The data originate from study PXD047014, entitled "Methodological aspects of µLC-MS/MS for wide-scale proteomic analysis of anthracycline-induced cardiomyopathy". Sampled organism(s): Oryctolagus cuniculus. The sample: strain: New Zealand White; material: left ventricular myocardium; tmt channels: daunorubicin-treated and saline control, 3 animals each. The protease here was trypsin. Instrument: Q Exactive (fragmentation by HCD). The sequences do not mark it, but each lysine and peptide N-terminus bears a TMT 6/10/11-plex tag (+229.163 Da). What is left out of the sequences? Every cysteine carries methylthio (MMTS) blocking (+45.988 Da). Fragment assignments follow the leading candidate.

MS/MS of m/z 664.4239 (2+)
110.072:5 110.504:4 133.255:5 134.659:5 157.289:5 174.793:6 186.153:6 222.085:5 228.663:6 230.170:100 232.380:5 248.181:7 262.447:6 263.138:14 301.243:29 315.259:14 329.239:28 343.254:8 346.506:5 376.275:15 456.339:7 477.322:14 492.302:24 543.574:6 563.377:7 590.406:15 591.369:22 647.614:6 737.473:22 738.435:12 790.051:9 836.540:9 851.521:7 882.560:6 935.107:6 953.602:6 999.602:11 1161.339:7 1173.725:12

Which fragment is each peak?
  230.170 intact tag
  263.138 internal YV
  301.243 a1
  329.239 b1
  376.275 y1
  477.322 y2
  492.302 b2
  563.377 a3
  590.406 y3
  591.369 b3
  737.473 y4
  738.435 b4
  836.540 y5
  851.521 b5
  999.602 y6

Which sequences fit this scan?
VYVFLTK
Assignment confidence: confident, 99%

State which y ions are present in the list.
y1, y2, y3, y4, y5 and y6.

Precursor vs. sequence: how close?
A theoretical m/z of 664.4231 puts the error at +1.2 ppm.

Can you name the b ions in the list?
b1, b2, b3, b4 and b5.